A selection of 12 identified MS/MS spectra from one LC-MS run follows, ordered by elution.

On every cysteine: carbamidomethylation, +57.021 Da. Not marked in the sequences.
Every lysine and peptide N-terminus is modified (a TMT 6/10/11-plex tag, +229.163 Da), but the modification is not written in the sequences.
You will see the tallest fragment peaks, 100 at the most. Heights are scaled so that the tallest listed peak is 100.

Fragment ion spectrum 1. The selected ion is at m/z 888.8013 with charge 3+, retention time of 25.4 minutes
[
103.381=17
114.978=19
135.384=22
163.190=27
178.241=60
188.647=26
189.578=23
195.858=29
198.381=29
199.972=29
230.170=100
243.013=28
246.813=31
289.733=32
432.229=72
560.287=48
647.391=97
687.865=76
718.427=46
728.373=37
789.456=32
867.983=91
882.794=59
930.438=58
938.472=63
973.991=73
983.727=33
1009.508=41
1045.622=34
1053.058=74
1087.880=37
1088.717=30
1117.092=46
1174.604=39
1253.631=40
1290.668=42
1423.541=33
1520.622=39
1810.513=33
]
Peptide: SDGAPASDSKPSSTEAAPSSK (very likely)
Monoisotopic mass: 2663.3859 Da | Explained intensity: 63% | Taxon: Felis catus | Observed mass: 2663.382 Da
Interpreted peaks: 230.170 tag ion, 432.229 b2, 560.287 b4, 647.391 y4, 687.865 b10²⁺, 718.427 y5, 728.373 b6, 789.456 y6, 867.983 y13²⁺, 882.794 parent-H2O³⁺, 930.438 b8, 938.472 b15²⁺, 973.991 b16²⁺, 1009.508 b17²⁺, 1053.058 y17²⁺, 1117.092 y19²⁺, 1174.604 y20²⁺, 1290.668 y11

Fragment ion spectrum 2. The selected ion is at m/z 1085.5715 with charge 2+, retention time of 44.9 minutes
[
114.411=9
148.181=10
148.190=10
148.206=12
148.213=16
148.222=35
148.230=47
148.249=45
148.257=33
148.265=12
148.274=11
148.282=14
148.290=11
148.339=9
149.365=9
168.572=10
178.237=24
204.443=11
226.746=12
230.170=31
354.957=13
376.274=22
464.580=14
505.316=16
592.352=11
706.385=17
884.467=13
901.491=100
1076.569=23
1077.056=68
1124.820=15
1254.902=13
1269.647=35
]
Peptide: LRTEGDGEYTLNSEK (very likely)
Monoisotopic mass: 2169.1319 Da | Explained intensity: 46% | Observed mass: 2169.128 Da
Interpreted peaks: 230.170 tag ion, 376.274 y1, 505.316 y2, 592.352 y3, 706.385 y4, 884.467 b6-NH3, 901.491 b6, 1076.569 parent-H2O²⁺, 1077.056 parent-NH3²⁺, 1269.647 y9

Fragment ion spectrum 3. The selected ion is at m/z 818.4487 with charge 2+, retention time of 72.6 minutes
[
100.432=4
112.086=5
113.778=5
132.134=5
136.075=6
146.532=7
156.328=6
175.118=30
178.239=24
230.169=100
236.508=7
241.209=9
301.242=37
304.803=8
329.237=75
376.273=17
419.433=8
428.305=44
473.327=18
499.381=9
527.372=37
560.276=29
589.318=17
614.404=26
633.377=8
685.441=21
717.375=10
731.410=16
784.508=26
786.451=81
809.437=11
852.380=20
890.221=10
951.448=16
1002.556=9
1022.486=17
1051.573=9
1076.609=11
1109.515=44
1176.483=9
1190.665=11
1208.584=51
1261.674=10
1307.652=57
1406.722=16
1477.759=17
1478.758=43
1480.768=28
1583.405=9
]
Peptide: VVVSAVYEGGAAER (near certain)
Monoisotopic mass: 1634.8831 Da | Explained intensity: 63% | Taxon: Felis catus | Observed mass: 1634.883 Da
Interpreted peaks: 112.086 immonium R-NH3, 136.075 immonium Y, 175.118 y1, 230.169 tag ion, 301.242 a1, 329.237 b1, 428.305 b2, 499.381 a3, 527.372 b3, 560.276 y6, 614.404 b4, 685.441 b5, 784.508 b6, 809.437 parent-H2O²⁺, 852.380 y8, 951.448 y9, 1022.486 y10, 1076.609 b8, 1109.515 y11, 1190.665 b10, 1208.584 y12, 1307.652 y13

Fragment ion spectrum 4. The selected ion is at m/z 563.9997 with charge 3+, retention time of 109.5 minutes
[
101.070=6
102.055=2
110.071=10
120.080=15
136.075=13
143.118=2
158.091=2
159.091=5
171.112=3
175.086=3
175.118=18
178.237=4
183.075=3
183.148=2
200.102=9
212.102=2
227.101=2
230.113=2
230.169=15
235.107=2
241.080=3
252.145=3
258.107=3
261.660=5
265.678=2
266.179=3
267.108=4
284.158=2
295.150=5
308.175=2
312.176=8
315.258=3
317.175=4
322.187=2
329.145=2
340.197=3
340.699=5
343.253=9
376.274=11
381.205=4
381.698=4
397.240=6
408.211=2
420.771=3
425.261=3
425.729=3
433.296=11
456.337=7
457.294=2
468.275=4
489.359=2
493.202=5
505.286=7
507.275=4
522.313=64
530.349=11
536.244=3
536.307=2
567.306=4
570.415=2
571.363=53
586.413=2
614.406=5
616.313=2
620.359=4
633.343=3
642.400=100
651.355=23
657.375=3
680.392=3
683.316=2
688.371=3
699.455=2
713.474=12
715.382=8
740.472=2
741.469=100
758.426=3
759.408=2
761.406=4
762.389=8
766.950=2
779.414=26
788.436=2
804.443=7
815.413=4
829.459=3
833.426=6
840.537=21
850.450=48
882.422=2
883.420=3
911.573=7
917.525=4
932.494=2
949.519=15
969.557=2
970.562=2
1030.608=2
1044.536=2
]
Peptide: ILDAVVAQEPLHR (near certain)
Monoisotopic mass: 1688.9776 Da | Explained intensity: 74% | Taxon: Felis catus | Observed mass: 1688.977 Da
Interpreted peaks: 101.070 immonium Q, 102.055 immonium E, 110.071 immonium H, 143.118 internal AV-CO, 158.091 y1-NH3, 171.112 internal AV, 175.118 y1, 200.102 internal AQ, 227.101 internal EP, 230.113 internal QE-CO, 230.169 tag ion, 258.107 internal QE, 261.660 y4²⁺, 295.150 y2-NH3, 312.176 y2, 315.258 a1, 317.175 y5-H2O²⁺, 329.145 internal AQE, 343.253 b1, 381.205 y6-H2O²⁺, 381.698 y6-NH3²⁺, 425.261 y3, 425.729 y7²⁺, 456.337 b2, 505.286 y4-NH3, 522.313 y4, 571.363 b3, 614.406 a4, 633.343 y5-H2O, 642.400 b4, 651.355 y5, 713.474 a5, 741.469 b5, 761.406 y6-H2O, 762.389 y6-NH3, 779.414 y6, 833.426 y7-NH3, 840.537 b6, 850.450 y7, 911.573 b7, 932.494 y8-NH3, 949.519 y8

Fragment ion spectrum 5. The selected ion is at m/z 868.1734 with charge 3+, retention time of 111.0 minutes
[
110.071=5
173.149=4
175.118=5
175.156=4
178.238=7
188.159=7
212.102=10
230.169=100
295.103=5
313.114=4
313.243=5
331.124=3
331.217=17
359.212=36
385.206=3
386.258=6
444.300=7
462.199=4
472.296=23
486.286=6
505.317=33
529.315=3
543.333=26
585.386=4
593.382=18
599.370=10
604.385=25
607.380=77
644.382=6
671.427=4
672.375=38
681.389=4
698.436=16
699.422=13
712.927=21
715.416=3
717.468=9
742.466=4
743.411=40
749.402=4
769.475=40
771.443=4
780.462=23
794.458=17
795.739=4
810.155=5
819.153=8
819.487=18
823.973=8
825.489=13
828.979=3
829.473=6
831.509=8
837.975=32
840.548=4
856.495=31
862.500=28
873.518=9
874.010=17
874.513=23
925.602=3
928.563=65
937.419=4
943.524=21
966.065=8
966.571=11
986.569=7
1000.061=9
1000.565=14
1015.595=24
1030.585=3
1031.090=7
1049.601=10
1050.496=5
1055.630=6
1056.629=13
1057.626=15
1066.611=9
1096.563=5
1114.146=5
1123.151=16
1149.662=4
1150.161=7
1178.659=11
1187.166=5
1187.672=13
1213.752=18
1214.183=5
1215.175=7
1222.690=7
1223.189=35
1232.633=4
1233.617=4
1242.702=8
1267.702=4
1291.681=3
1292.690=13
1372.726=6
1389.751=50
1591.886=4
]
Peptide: ELAEAIKPNYSPNIVKE (near certain)
Monoisotopic mass: 2601.4986 Da | Explained intensity: 66% | Taxon: Felis catus | Observed mass: 2601.498 Da
Interpreted peaks: 212.102 internal PN, 230.169 tag ion, 331.217 a1, 359.212 b1, 385.206 internal LAEA, 444.300 a2, 462.199 internal PNYS, 472.296 b2, 505.317 y2, 543.333 b3, 604.385 y3, 607.380 b7²⁺, 644.382 a4, 671.427 internal EAIK, 672.375 b4, 712.927 b9²⁺, 715.416 a5, 717.468 y4, 743.411 b5, 794.458 b10²⁺, 831.509 y5, 837.975 b11²⁺, 856.495 b6, 862.500 parent-NH3³⁺, 874.010 y11²⁺, 874.513 y11²⁺ 13C, 928.563 y6, 943.524 b13²⁺, 966.065 y13²⁺, 966.571 y13²⁺ 13C, 1000.061 b14²⁺, 1000.565 b14²⁺ 13C, 1015.595 y7, 1030.585 y14²⁺, 1031.090 y14²⁺ 13C, 1049.601 b15²⁺, 1114.146 y16-NH3²⁺, 1178.659 y8, 1213.752 b7, 1292.690 y9, 1372.726 y10-NH3, 1389.751 y10

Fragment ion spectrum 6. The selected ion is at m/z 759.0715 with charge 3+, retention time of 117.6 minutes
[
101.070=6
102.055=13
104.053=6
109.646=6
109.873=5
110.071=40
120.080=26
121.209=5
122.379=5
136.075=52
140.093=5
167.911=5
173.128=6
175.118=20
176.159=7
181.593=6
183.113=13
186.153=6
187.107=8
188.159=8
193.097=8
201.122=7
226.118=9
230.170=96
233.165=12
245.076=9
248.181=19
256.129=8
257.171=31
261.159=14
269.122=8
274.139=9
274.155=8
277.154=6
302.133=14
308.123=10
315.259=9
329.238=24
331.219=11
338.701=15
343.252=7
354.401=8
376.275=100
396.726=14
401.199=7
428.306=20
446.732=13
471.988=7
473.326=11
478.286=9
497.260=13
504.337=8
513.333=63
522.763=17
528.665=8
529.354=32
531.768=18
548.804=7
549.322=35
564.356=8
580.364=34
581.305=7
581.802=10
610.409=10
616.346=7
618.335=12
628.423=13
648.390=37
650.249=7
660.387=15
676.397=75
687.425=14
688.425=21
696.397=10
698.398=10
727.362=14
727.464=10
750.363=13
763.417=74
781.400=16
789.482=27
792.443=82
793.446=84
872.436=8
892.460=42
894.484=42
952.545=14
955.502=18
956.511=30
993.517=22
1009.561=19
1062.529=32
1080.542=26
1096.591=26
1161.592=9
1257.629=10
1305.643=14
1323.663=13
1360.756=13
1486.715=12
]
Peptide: TFAVDETSVSGYIYHK (near certain)
Monoisotopic mass: 2274.1938 Da | Explained intensity: 51% | Taxon: Felis catus | Observed mass: 2274.193 Da
Interpreted peaks: 102.055 immonium E, 110.071 immonium H, 120.080 immonium F, 136.075 immonium Y, 187.107 internal SV, 230.170 tag ion, 245.076 internal DE, 256.129 internal SVS-H2O, 257.171 y2²⁺, 274.139 internal SVS, 277.154 internal YI, 308.123 internal SGY, 331.219 b1, 338.701 y3²⁺, 376.275 y1, 478.286 b2, 513.333 y2, 548.804 y7²⁺, 549.322 b3, 648.390 b4, 676.397 y3, 763.417 b5, 789.482 y4, 892.460 b6, 952.545 y5, 993.517 b7, 1009.561 y6, 1062.529 b8-H2O, 1080.542 b8, 1096.591 y7, 1161.592 b9-H2O, 1305.643 b11-H2O, 1323.663 b11, 1486.715 b12

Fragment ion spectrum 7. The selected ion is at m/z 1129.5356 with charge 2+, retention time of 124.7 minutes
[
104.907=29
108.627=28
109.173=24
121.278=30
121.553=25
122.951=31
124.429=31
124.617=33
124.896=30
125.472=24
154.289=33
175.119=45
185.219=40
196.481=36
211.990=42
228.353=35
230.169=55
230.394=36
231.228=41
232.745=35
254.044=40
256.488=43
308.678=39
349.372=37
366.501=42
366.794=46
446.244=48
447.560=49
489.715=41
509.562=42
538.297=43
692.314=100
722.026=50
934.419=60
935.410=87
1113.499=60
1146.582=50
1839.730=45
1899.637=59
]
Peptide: TDMDNQIVVSDYVQMDR (very likely)
Monoisotopic mass: 2257.0558 Da | Explained intensity: 22% | Taxon: Felis catus | Observed mass: 2257.057 Da
Interpreted peaks: 175.119 y1, 230.169 tag ion, 446.244 b2, 692.314 b4, 934.419 b6, 1146.582 b8

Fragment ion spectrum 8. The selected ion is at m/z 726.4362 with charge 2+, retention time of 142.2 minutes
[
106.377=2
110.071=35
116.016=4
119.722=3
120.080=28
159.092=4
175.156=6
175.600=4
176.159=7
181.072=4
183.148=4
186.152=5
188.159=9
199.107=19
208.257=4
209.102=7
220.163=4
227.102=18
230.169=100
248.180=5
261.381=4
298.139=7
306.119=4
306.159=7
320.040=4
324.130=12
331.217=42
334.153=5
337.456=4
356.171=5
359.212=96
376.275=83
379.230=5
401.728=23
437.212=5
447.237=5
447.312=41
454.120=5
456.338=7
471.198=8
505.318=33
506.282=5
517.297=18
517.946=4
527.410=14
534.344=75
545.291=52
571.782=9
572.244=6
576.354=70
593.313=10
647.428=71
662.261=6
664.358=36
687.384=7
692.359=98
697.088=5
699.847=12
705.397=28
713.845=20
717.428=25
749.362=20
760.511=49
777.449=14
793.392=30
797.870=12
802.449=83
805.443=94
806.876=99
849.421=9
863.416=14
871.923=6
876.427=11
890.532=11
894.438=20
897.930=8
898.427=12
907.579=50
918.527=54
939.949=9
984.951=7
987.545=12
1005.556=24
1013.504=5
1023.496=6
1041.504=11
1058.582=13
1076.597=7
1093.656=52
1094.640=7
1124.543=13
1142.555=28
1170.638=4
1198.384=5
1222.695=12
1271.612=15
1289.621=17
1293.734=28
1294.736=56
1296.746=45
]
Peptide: EWFLLSAK (near certain)
Monoisotopic mass: 1450.8590 Da | Explained intensity: 53% | Taxon: Felis catus | Observed mass: 1450.858 Da
Interpreted peaks: 120.080 immonium F, 159.092 immonium W, 230.169 tag ion, 306.159 internal WF-CO, 331.217 a1, 334.153 internal WF, 359.212 b1, 376.275 y1, 447.237 internal WFL, 447.312 y2, 517.297 a2, 534.344 y3, 545.291 b2, 647.428 y4, 664.358 a3, 692.359 b3, 717.428 parent-H2O²⁺, 760.511 y5, 777.449 a4, 805.443 b4, 890.532 a5, 907.579 y6, 918.527 b5, 987.545 b6-H2O, 1005.556 b6, 1058.582 b7-H2O, 1076.597 b7, 1093.656 y7

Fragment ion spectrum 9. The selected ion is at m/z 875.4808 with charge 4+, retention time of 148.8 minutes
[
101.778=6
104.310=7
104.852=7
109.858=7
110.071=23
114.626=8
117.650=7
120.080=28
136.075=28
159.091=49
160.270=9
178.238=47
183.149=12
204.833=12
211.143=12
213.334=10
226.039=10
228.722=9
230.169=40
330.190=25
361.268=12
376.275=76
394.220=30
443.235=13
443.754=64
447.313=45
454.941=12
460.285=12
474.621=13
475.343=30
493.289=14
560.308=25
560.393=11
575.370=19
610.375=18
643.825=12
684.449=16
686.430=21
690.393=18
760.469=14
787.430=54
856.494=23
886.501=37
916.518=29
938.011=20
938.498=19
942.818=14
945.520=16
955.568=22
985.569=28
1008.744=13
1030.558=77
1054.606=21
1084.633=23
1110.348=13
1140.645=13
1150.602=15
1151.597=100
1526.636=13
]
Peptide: VACVQVVVIPCGITNALSEEDRDALIAK (very likely)
Monoisotopic mass: 3497.8992 Da | Explained intensity: 33% | Taxon: Felis catus | Observed mass: 3497.894 Da
Interpreted peaks: 230.169 tag ion, 376.275 y1, 447.313 y2, 560.308 b3, 560.393 y3, 787.430 b5, 886.501 b6, 938.011 y15²⁺, 985.569 b7, 1084.633 b8, 1151.597 y19²⁺
Looks chimeric with: EILVGDVGQTVDDPYATFVK, 3+, precursor 875.48. Ions: 475.343 y2, 684.449 b4, 856.494 b6, 955.568 b7, 1054.606 y7, 1140.645 b9

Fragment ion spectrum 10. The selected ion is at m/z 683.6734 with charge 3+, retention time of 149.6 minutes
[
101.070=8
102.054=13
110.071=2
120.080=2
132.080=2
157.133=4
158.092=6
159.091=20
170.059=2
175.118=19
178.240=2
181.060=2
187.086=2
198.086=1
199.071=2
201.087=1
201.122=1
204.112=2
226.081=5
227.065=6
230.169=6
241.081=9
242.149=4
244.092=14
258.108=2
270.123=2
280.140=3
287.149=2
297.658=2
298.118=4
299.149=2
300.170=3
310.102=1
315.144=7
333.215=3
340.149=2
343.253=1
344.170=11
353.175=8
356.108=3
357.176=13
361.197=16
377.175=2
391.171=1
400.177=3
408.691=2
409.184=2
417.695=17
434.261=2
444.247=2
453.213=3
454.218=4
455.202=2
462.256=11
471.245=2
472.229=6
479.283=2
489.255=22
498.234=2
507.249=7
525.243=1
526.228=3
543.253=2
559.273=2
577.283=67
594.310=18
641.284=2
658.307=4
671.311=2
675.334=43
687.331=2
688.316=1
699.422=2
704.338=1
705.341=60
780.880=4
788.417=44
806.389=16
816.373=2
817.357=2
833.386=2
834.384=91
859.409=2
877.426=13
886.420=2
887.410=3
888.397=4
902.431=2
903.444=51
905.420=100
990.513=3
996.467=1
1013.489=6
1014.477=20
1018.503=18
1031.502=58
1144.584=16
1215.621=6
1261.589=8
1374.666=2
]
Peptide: MTDQEAIQDLWQWR (near certain)
Monoisotopic mass: 2047.9989 Da | Explained intensity: 85% | Taxon: Felis catus | Observed mass: 2047.998 Da
Interpreted peaks: 101.070 immonium Q, 102.054 immonium E, 158.092 y1-NH3, 159.091 immonium W, 175.118 y1, 201.087 internal EA, 230.169 tag ion, 242.149 internal IQ, 244.092 internal DQ, 258.108 internal QE, 287.149 internal WQ-CO, 300.170 internal LW, 315.144 internal WQ, 333.215 a1, 344.170 y2-NH3, 357.176 internal IQD, 361.197 y2, 434.261 a2, 444.247 b2-H2O, 462.256 b2, 471.245 y3-H2O, 472.229 y3-NH3, 489.255 y3, 507.249 y7-H2O²⁺, 543.253 internal QDLW, 559.273 b3-H2O, 577.283 b3, 658.307 y4-NH3, 675.334 y4, 687.331 b4-H2O, 688.316 b4-NH3, 705.341 b4, 788.417 y5, 806.389 a5, 816.373 b5-H2O, 817.357 b5-NH3, 834.384 b5, 877.426 a6, 886.420 y6-NH3, 887.410 b6-H2O, 888.397 b6-NH3, 903.444 y6, 905.420 b6, 990.513 a7, 1013.489 y7-H2O, 1014.477 y7-NH3, 1018.503 b7, 1031.502 y7, 1144.584 y8, 1215.621 y9, 1261.589 b9, 1374.666 b10

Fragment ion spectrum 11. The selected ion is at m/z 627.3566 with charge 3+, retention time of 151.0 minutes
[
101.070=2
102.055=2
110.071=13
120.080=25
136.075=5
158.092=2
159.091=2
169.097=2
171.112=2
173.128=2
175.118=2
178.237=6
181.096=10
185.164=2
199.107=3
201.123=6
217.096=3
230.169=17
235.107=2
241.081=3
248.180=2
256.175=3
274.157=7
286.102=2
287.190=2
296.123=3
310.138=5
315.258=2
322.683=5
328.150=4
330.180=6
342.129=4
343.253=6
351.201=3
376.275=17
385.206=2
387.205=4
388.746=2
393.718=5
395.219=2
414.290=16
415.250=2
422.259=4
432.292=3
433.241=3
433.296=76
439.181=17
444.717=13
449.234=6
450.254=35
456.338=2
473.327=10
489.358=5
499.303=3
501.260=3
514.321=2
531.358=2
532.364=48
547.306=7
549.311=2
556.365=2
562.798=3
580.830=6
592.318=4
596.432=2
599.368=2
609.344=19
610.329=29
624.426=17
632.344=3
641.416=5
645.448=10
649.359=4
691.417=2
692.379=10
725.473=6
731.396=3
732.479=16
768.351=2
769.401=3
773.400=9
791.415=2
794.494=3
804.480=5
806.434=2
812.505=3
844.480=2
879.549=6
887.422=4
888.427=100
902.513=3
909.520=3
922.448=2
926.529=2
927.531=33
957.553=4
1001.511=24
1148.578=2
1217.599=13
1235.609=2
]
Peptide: GYPPEDIFSLVGK (near certain)
Monoisotopic mass: 1879.0497 Da | Explained intensity: 55% | Taxon: Felis catus | Observed mass: 1879.048 Da
Interpreted peaks: 102.055 immonium E, 120.080 immonium F, 136.075 immonium Y, 173.128 internal SL-CO, 201.123 internal SL, 217.096 internal FS-H2O, 230.169 tag ion, 235.107 internal FS, 287.190 b1, 342.129 internal PED, 376.275 y1, 422.259 a2, 433.296 y2, 439.181 internal PPED, 450.254 b2, 532.364 y3, 547.306 b3, 645.448 y4, 732.479 y5, 773.400 b5, 879.549 y6, 888.427 b6, 1001.511 b7, 1148.578 b8, 1217.599 b9-H2O, 1235.609 b9

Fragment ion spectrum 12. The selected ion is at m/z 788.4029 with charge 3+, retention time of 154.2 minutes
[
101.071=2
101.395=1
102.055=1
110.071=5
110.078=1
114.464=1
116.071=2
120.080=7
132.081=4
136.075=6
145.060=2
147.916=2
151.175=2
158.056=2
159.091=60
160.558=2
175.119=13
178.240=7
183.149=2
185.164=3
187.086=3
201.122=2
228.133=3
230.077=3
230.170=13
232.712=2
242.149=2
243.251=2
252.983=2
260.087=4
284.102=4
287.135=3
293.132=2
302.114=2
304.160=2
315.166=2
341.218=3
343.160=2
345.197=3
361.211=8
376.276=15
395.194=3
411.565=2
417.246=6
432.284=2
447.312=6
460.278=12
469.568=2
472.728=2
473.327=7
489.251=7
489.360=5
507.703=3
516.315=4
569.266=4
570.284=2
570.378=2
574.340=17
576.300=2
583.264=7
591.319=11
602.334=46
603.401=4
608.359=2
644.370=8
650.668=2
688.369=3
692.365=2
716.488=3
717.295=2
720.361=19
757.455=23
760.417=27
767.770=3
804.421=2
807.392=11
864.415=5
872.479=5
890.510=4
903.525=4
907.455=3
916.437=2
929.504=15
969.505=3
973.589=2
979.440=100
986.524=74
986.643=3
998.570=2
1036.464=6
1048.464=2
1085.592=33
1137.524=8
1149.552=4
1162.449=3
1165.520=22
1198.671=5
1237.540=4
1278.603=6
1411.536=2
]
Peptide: MVMESGDWLVGGDLQVLER (near certain)
Monoisotopic mass: 2362.1864 Da | Explained intensity: 63% | Taxon: Felis catus | Observed mass: 2362.187 Da
Interpreted peaks: 101.071 immonium Q, 102.055 immonium E, 145.060 internal SG, 159.091 immonium W, 175.119 y1, 228.133 internal QV, 230.077 internal GGD, 230.170 tag ion, 242.149 internal LQ, 260.087 internal SGD, 287.135 y2-NH3, 302.114 internal DW, 304.160 y2, 341.218 internal LQV, 343.160 internal GGDL, 361.211 b1, 417.246 y3, 432.284 a2, 460.278 b2, 516.315 y4, 591.319 b3, 644.370 y5, 692.365 a4, 720.361 b4, 757.455 y6, 807.392 b5, 864.415 b6, 872.479 y7, 929.504 y8, 969.505 y9-NH3, 979.440 b7, 986.524 y9, 1085.592 y10, 1137.524 a8, 1165.520 b8, 1198.671 y11, 1278.603 b9

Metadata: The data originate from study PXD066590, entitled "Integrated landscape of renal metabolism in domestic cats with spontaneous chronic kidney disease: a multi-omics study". Origin (species): Felis catus. Recorded for this sample: material: kidney cortex. Protein digestion was performed with trypsin. Which instrument? Orbitrap Fusion Lumos.